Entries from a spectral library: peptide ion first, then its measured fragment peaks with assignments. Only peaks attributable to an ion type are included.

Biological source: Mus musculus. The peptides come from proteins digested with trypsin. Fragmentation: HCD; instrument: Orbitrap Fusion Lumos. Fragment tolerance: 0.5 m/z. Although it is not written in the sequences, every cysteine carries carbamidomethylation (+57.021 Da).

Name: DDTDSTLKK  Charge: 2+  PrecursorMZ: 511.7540
- 129.09, 258 [y1-H2O]
- 147.15, 358 [y1]
- 203.07, 313 [a2]
- 231.04, 456 [b2]
- 275.20, 159 [y2]
- 388.26, 136 [y3]
- 396.79, 951 [y7++]
- 429.16, 108 [b4-H2O]
- 447.11, 95 [b4]
- 454.21, 574 [y8++]
- 502.74, 999 [parent-H2O++]
- 576.35, 483 [y5]
- 691.36, 557 [y6]
- 692.38, 173 [y6 isotope]
- 730.19, 107 [b7-H2O]
- 792.43, 704 [y7]
- 793.36, 273 [y7 isotope]
Conf.: near certain